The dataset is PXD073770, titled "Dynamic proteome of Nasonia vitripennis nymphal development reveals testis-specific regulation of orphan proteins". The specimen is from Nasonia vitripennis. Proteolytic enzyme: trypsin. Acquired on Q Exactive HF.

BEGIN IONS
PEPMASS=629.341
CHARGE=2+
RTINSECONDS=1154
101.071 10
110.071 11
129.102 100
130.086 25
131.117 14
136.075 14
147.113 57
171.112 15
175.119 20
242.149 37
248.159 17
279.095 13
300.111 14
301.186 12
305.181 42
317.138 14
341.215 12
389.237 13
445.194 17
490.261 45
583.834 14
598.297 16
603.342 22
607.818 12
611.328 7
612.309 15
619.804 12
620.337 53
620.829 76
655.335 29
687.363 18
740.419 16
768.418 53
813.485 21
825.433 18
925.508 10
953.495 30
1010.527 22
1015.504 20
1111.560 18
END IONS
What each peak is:
147.113: y1+
248.159: y2+
305.181: y3+
490.261: y5+
603.342: y6+
813.485: y8+
317.138: b2+
445.194: b3+
655.335: b5+
768.418: b6+
825.433: b7+
953.495: b8+
1010.527: b9+
1111.560: b10+
129.102: y1-H2O+
130.086: y1-NH3+
300.111: b2-NH3+
740.419: a6+
620.337: parent-H2O++
620.829: parent-NH3++
171.112: LG internal
101.071: imm Q
Ranking: {"C(cam)RQPLLGQGTK": "99%"}
Chemical formula: C52H92N18O16S
Calculated monoisotopic mass: 1256.6659 Da
Matched intensity: 73%
Bonds covered: 8 of 10
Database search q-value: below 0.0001